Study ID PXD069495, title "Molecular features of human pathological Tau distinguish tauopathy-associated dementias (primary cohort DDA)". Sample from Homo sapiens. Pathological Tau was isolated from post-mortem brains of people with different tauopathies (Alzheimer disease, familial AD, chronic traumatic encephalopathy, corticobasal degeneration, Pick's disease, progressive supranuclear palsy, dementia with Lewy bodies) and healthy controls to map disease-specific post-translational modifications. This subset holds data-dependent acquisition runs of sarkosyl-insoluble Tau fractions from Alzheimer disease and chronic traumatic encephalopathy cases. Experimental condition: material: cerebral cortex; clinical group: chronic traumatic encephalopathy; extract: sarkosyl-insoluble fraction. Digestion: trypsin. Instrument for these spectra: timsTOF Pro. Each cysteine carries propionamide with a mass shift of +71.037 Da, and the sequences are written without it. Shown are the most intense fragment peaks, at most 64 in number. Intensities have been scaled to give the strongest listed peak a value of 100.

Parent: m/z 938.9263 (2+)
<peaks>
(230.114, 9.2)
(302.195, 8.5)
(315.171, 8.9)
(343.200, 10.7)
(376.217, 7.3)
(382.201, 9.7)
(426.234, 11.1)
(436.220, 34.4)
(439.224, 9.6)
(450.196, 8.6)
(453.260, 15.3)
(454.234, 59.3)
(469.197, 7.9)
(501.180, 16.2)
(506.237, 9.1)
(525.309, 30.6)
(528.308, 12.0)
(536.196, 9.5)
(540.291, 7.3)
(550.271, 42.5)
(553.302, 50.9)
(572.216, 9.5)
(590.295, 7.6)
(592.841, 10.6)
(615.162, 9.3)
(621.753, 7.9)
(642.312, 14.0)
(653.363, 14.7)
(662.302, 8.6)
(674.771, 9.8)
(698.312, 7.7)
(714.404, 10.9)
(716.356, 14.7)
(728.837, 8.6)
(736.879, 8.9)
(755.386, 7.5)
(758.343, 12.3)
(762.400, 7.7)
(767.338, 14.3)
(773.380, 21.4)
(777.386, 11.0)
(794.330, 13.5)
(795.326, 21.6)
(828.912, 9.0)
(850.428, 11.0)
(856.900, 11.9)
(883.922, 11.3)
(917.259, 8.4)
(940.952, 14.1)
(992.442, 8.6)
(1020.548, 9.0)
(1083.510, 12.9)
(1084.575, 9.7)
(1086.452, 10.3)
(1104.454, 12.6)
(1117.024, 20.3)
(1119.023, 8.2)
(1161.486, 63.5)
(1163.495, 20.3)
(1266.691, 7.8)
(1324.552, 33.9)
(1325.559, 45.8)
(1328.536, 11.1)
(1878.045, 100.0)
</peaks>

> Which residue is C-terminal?
Lysine, symbol K.

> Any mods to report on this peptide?
Yes - cyclisation to pyroglutamate on the N-terminus.

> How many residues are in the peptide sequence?
Peptide length = 15 residues.

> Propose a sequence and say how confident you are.
- [Gln->pyro-Glu]-QITQVYGFYDECQTK: very strong

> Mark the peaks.
376.217 y(3) | 550.271 y(4) | 794.330 y(6) | 1104.454 y(8) | 1161.486 y(9) | 1324.552 y(10) | 454.234 b(4) | 553.302 b(5) | 716.356 b(6) | 773.380 b(7) | 1083.510 b(9) | 1086.452 y(8)-18 | 767.338 y(12)-18^2+ | 436.220 b(4)-18 | 755.386 b(7)-18 | 426.234 a(4) | 1325.559 y(10) 13C

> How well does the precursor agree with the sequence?
Theoretical m/z 938.9247; mass error +1.7 ppm.

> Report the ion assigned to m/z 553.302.
m/z 553.302: b(5), the first 5 residues (QITQV), charge 1+.

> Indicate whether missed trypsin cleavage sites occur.
There are none.

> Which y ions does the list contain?
y3, y4, y6, y8, y9 and y10.